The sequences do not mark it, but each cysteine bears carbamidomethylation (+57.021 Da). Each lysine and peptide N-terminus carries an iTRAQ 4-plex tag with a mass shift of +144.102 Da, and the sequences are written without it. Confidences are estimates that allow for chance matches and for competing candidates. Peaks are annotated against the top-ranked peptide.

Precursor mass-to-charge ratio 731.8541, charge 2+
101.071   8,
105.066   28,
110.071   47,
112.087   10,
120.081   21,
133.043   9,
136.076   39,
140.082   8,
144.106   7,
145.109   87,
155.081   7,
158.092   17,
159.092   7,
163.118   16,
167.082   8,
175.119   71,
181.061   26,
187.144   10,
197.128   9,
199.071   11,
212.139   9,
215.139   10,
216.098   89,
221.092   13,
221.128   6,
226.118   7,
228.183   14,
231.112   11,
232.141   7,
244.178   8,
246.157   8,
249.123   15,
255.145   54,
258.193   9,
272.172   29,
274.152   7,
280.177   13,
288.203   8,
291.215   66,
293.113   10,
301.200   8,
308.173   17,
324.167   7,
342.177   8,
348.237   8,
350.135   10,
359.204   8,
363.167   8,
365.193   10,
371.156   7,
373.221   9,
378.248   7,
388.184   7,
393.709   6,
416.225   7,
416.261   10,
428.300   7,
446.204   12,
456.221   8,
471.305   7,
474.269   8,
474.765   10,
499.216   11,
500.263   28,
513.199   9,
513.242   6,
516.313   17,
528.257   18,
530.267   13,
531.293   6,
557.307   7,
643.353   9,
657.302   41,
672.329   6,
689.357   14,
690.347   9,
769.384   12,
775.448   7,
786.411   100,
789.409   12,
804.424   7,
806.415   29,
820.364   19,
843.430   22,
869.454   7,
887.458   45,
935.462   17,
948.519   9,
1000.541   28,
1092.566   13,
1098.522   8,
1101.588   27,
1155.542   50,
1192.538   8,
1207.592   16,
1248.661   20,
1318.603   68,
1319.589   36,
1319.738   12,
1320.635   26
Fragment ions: 145.109 = tag ion, 175.119 = y1, 255.145 = y2-NH3, 1155.542 = y10, 657.302 = b4, 136.076 = imm. Y, 272.172 = y2, 806.415 = y7, 500.263 = a3, 820.364 = b5, 528.257 = b3, 935.462 = y8, 308.173 = b1, 158.092 = y1-NH3, 280.177 = a1, 530.267 = y5, 112.087 = imm. R-NH3, 365.193 = b2, 350.135 = int(GYE), 643.353 = y6, 513.199 = int(GYEY), 359.204 = y3, 456.221 = y4-NH3, 1098.522 = y9, 342.177 = y3-NH3, 513.242 = y5-NH3
Rank 1: YGYEYLGNSPR - firm
Calculated monoisotopic mass: 1461.7010 Da | Mass error: -5.0 ppm | Backbone bonds with an ion: 9 of 10 | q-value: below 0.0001 | Stretches of unproven order: G7-N8

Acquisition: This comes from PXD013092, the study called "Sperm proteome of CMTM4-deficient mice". Sampled organism(s): Mus musculus. Experimental condition: material: sperm; itraq mix: Cmtm4 knockout and wild type. Proteolytic enzyme: trypsin. The instrument in this experiment was Q Exactive.